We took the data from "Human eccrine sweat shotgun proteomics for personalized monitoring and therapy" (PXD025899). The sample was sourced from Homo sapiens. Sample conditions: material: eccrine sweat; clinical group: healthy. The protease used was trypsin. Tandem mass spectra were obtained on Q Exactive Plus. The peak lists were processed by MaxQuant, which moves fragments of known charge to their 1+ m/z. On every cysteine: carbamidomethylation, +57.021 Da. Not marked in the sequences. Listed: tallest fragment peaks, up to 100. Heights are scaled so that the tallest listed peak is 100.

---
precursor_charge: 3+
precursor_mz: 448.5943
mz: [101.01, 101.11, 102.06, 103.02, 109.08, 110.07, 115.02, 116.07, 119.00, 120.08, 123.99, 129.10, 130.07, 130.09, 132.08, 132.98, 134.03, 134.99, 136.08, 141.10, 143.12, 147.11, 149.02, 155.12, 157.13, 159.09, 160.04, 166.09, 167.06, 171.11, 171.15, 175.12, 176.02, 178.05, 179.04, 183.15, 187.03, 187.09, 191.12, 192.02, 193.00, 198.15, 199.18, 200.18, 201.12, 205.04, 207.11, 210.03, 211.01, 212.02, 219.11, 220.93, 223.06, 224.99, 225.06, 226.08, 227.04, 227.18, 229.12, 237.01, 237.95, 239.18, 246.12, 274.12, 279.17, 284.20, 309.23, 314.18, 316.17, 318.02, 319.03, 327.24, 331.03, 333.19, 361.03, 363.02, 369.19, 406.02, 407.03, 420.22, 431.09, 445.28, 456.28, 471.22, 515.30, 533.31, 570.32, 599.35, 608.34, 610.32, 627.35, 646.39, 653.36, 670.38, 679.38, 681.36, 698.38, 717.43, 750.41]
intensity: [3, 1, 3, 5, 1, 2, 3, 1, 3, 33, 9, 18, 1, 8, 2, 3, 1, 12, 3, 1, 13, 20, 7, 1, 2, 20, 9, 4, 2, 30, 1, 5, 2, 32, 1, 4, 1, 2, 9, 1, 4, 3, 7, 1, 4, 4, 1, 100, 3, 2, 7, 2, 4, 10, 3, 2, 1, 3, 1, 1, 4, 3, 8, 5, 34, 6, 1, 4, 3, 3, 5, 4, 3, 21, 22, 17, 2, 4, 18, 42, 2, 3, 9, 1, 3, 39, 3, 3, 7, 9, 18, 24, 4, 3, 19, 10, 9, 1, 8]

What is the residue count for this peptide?
12 residues.

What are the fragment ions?
y1 at 147.11 | y2 at 333.19 | y3 at 420.22 | y4 at 533.31 | y5 at 646.39 | y6 at 717.43 | y11++ at 608.34 | b3 at 327.24 | b4 at 456.28 | b5 at 570.32 | b6 at 627.35 | b6++ at 314.18 | b7 at 698.38 | y1-H2O at 129.10 | y1-NH3 at 130.09 | y2-NH3 at 316.17 | y4-H2O at 515.30 | b3-H2O at 309.23 | b3-H2O++ at 155.12 | b6-NH3 at 610.32 | b7-NH3 at 681.36 | a1 at 101.11 | a2 at 200.18 | a7 at 670.38 | imm(E) at 102.06 | imm(W) at 159.09

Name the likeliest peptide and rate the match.
KVVENGALLSWK
Confidence: 99%

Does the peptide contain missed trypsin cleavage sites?
1, C-terminal to K1.